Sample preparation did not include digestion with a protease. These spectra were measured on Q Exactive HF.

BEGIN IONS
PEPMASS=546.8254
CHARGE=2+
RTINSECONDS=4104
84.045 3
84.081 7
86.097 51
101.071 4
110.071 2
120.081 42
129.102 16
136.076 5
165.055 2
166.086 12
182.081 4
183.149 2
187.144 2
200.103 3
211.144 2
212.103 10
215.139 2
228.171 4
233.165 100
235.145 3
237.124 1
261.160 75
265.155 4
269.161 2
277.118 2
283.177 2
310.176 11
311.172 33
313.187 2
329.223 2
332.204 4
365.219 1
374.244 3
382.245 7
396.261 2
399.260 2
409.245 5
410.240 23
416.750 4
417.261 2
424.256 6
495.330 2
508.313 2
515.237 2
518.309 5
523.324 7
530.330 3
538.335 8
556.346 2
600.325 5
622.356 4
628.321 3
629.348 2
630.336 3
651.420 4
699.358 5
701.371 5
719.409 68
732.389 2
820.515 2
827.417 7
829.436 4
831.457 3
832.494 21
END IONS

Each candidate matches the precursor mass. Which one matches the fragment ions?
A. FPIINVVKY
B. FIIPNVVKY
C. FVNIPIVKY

B = FIIPNVVKY. The counts of b and y ions that match are 5 for A, 10 for B and 3 for C.

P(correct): 99%
Explained peaks: 84.081 -> K-NH3 immonium, 86.097 -> L/I immonium, 120.081 -> F immonium, 136.076 -> Y immonium, 182.081 -> y1, 183.149 -> internal IP-CO, 211.144 -> internal IP, 212.103 -> internal PN, 228.171 -> internal VK, 233.165 -> a2, 261.160 -> b2, 310.176 -> y2, 311.172 -> internal PNV, 313.187 -> internal NVV, 374.244 -> b3, 409.245 -> y3, 410.240 -> internal PNVV, 416.750 -> y7^2, 424.256 -> internal IPNV, 508.313 -> y4, 538.335 -> internal PNVVK, 622.356 -> y5, 719.409 -> y6, 832.494 -> y7